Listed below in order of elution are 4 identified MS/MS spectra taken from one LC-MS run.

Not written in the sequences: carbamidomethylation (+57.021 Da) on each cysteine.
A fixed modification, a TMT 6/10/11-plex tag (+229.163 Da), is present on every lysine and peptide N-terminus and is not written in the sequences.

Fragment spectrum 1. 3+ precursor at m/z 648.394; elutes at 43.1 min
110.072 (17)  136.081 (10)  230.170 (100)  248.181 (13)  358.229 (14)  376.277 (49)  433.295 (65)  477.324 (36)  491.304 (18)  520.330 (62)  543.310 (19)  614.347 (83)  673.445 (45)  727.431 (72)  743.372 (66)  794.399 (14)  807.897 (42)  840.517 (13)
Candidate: QGQALITLSQPVTK isolated at M+1 [firm, 99%]
PTMs: only the fixed ones
Protein's organism: Danio rerio
Precursor neutral mass: 1942.160 Da (M+1 peak)
Fragment annotation:
230.170  intact tag
358.229  b1
376.277  y1
477.324  y2
543.310  b3
614.347  b4
673.445  y4
727.431  b5
840.517  b6

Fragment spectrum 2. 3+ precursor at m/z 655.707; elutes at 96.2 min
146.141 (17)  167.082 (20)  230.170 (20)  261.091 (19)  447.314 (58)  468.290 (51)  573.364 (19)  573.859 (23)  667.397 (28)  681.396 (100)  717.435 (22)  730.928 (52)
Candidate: AYNKPISEVLIEM [good, 85%]; alternatively other [speculative, 15%]
PTMs: only the fixed ones
Precursor neutral mass: 1964.099 Da
Termini: one end was not made by the enzyme
Fragment annotation:
230.170  intact tag
261.091  y2-H2O
468.290  b4(2+)
573.364  b6(2+)
681.396  b8(2+)
730.928  b9(2+)

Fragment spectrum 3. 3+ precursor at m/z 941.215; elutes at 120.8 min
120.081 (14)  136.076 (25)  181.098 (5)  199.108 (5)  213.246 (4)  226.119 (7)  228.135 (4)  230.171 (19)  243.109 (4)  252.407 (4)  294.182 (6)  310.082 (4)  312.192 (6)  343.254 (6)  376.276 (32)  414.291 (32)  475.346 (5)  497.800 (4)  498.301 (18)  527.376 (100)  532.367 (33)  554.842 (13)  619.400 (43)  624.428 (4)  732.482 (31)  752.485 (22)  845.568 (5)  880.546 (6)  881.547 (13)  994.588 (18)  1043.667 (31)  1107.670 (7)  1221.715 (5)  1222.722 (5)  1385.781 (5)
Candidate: LALPQQNIGGYFMLPTIISGVK isolated at M+3 [firm, 99%]
PTMs: only the fixed ones
Protein's organism: Danio rerio
Precursor neutral mass: 2820.623 Da (M+3 peak)
Fragment annotation:
120.081  imm. F
136.076  imm. Y
181.098  internal-PT-H2O
199.108  internal-PT
226.119  internal-PQ
228.135  internal-NI
230.171  intact tag
243.109  internal-QN
294.182  internal-LPT-H2O
312.192  internal-LPT
343.254  b1
376.276  y1
414.291  b2
475.346  y2
527.376  b3
532.367  y3
619.400  y4
624.428  b4
732.482  y5
752.485  b5
845.568  y6
880.546  b6
881.547  b6 iso1
994.588  b7
1043.667  y8
1107.670  b8
1221.715  b10
1222.722  b10 iso1

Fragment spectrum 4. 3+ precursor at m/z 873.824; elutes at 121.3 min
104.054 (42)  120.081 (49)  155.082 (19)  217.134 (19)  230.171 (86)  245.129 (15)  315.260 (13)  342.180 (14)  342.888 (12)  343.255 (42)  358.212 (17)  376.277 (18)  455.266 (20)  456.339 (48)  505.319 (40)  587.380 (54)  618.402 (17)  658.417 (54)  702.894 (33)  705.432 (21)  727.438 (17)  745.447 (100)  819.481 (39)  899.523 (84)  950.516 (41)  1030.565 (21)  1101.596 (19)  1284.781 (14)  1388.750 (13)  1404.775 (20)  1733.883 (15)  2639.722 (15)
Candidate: ILMASPGMAIPPFLMNSLEK isolated at M+1 [firm, 99%]
PTMs: only the fixed ones
Protein's organism: Danio rerio
Precursor neutral mass: 2618.450 Da (M+1 peak)
Fragment annotation:
104.054  imm. M
120.081  imm. F
155.082  internal-PG
217.134  internal-PF-CO
230.171  intact tag
245.129  internal-PF
315.260  a1
342.180  internal-PPF
343.255  b1
358.212  internal-PFL
376.277  y1
455.266  internal-IPPF
456.339  b2
505.319  y2
587.380  b3
618.402  y3
658.417  b4
702.894  y10(2+)
705.432  y4
727.438  b5-H2O
745.447  b5
819.481  y5
899.523  b7
950.516  y6
1030.565  b8
1101.596  b9
1404.775  y10

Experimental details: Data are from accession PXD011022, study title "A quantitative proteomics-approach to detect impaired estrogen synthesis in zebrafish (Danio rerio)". Organism of origin: Danio rerio. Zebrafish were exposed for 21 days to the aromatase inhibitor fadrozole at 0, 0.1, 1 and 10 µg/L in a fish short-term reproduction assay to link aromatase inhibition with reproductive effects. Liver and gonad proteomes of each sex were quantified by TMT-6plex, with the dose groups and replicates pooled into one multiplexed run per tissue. Sample details: material: liver; time: 21 days exposure. Protease for the digest: trypsin. The instrument was Q Exactive.